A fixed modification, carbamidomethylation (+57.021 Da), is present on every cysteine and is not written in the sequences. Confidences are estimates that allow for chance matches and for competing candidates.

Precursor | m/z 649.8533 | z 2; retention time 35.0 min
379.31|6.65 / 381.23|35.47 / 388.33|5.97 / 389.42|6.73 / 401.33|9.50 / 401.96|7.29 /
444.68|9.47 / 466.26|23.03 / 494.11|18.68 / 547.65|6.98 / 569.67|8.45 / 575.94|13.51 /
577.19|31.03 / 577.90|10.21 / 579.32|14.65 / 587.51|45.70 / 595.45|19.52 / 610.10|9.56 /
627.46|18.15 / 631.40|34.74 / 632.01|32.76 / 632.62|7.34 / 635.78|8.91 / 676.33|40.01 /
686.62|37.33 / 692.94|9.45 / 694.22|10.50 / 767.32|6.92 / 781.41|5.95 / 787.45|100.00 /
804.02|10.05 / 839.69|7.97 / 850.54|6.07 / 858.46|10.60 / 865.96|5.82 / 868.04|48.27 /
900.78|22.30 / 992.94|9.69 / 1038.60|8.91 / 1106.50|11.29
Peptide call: EPGDITVGEIIR
Match confidence: high
Modified residues: none | Formula: C56H95N15O20 | Calculated mass: 1297.6878 Da | Mass error: +3.3 ppm | Share of listed intensity explained: 37% | Protein match: HTH-type transcriptional regulator CymR (cymR_1, A0A1F2PHD9) | Residues: 70-81 | Species: Acetobacterium wieringae
Annotated peaks:
381.23	b4-H2O
401.33	y3
587.51	y5
595.45	b6-H2O
686.62	y6
787.45	y7
900.78	y8

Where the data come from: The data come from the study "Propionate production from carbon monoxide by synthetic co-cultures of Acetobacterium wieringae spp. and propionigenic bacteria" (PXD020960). Species listed for the study: Acetobacterium wieringae and Anaerotignum neopropionicum DSM 3847. Conditions of this sample: strain: Acetobacterium wieringae strain JM + Anaerotignum neopropionicum DSM 3847; material: cell pellet; treatment: carbon monoxide with 20 mM acetate; medium: basal medium with 1 mM formate, 0.1 g/L yeast extract, 20 mM acetate, CO/N2/CO2 (50:30:20) headspace; time: day 15; extract: SDS lysate, in-gel trypsin digest; fraction: gel slice 4. The proteins had been digested by trypsin. Note that the data were acquired on LTQ Orbitrap with CID fragmentation. The fragment scans are low resolution (about ±0.5 m/z).